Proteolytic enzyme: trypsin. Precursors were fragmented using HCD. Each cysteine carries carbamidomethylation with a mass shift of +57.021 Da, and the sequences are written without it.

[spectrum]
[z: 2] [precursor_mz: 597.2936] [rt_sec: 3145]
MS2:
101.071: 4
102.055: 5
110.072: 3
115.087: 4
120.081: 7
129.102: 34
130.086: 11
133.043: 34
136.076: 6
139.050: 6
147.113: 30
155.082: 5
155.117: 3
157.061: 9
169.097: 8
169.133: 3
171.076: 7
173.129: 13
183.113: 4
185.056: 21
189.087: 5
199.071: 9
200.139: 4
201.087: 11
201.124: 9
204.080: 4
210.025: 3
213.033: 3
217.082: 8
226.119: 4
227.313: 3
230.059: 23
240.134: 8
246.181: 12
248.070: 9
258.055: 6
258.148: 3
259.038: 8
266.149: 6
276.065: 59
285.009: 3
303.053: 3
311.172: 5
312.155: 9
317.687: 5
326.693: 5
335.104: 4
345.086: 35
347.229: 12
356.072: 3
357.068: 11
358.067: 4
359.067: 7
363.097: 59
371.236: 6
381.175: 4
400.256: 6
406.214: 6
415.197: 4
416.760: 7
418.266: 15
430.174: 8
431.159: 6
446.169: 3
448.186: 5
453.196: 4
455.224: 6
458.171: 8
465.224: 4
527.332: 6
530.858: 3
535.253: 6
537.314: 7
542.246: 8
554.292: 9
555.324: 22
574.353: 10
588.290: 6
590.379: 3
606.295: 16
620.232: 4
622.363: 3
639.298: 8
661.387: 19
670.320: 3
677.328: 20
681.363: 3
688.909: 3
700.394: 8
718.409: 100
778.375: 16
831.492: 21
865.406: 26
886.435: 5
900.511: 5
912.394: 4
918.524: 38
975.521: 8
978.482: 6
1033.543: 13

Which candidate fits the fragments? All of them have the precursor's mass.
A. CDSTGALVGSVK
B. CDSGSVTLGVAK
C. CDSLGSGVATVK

C fits best.

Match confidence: 0.99
Assigned peaks:
* 147.113 = y1
* 246.181 = y2
* 347.229 = y3
* 418.266 = y4
* 574.353 = y6
* 661.387 = y7
* 718.409 = y8
* 831.492 = y9
* 918.524 = y10
* 1033.543 = y11
* 276.065 = b2
* 363.097 = b3
* 620.232 = b6
* 129.102 = y1-H2O
* 130.086 = y1-NH3
* 400.256 = y4-H2O
* 700.394 = y8-H2O
* 900.511 = y10-H2O
* 258.055 = b2-H2O
* 345.086 = b3-H2O
* 458.171 = b4-H2O
* 133.043 = a1
* 248.070 = a2
* 335.104 = a3
* 588.290 = precursor-H2O++
* 173.129 = internal SL-CO
* 183.113 = internal SL-H2O
* 201.124 = internal SL